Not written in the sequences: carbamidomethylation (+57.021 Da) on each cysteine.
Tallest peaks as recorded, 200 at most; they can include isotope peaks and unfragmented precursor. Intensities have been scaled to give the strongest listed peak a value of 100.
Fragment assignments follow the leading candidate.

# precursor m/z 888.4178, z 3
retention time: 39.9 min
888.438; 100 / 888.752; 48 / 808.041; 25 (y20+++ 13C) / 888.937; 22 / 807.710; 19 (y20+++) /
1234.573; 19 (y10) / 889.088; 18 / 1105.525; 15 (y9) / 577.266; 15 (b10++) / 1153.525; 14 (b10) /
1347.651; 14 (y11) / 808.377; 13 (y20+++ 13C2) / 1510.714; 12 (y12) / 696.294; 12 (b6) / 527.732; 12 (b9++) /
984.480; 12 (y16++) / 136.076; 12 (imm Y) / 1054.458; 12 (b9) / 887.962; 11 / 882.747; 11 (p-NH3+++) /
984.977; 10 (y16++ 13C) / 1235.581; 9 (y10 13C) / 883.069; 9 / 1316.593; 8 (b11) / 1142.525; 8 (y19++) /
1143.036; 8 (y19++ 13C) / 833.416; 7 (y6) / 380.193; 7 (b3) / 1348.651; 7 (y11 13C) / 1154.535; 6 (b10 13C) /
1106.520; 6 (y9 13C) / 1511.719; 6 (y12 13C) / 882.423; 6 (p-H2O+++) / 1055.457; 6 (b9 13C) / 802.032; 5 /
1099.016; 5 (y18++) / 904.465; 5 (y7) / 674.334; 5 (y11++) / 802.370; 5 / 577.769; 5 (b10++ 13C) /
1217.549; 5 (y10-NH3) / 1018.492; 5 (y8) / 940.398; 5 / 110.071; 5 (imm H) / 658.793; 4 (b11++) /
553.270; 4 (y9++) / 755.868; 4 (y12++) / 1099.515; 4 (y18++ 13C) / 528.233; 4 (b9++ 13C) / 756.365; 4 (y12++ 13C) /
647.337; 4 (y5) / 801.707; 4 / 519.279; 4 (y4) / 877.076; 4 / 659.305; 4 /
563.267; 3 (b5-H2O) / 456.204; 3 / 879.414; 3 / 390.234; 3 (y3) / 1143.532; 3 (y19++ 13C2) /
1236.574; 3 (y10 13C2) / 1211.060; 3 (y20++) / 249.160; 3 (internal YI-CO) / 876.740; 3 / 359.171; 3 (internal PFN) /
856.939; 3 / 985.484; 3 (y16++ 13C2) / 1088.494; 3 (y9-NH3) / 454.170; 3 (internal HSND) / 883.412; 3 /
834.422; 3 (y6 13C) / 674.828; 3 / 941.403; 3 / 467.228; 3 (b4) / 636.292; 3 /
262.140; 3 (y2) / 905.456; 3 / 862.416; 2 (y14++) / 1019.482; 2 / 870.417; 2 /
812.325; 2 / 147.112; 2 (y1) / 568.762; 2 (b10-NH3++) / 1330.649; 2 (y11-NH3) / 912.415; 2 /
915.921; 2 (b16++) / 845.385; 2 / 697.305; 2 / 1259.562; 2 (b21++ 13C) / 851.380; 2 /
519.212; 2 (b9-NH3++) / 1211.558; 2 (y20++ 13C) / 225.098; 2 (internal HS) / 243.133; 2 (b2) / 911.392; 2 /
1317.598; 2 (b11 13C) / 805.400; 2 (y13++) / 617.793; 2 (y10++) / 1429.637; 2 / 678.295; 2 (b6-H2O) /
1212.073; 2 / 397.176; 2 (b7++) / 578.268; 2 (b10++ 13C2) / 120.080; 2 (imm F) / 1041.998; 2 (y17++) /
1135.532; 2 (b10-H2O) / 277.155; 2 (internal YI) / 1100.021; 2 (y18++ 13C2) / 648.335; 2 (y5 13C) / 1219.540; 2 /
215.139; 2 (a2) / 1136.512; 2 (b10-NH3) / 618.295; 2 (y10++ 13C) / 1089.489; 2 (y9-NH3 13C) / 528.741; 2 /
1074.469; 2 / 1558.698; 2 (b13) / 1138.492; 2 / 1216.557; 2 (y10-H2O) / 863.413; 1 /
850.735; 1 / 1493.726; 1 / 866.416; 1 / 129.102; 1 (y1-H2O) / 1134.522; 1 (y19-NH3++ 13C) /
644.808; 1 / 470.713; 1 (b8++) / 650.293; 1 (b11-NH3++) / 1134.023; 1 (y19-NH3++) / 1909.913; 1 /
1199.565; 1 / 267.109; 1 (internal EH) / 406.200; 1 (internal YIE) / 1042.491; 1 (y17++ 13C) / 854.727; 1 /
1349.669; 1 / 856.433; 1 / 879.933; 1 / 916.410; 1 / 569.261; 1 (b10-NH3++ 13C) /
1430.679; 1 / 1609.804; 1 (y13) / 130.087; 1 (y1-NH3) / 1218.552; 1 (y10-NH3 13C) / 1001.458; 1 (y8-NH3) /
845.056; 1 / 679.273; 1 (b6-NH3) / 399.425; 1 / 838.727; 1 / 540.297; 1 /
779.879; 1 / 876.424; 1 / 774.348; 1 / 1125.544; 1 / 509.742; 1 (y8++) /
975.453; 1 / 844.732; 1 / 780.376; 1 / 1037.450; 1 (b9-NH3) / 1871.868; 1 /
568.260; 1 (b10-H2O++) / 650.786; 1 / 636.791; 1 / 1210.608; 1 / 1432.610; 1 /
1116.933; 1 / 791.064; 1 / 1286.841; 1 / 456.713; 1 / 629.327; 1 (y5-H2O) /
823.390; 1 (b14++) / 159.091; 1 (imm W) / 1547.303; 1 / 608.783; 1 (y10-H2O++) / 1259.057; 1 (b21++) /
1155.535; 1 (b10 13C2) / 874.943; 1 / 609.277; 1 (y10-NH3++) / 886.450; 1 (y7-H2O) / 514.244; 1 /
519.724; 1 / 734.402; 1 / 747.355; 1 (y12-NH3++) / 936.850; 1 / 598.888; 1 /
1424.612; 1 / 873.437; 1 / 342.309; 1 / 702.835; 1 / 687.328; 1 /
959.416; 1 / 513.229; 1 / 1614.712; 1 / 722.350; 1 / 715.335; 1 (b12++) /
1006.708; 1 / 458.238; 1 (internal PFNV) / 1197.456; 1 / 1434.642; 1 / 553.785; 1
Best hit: LEHSNDPFNVYIESNAWQEKDK
Assignment confidence: high
Mods: none; Molecular formula: C118H171N31O40; Mass error: +0.6 ppm; Matched intensity: 59%; Observed mass: 2662.232 Da; Order not shown by the fragments: L1-E2

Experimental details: Experimental condition: run type: standard. The fragmentation method was HCD. Sample: chemically synthesised peptides.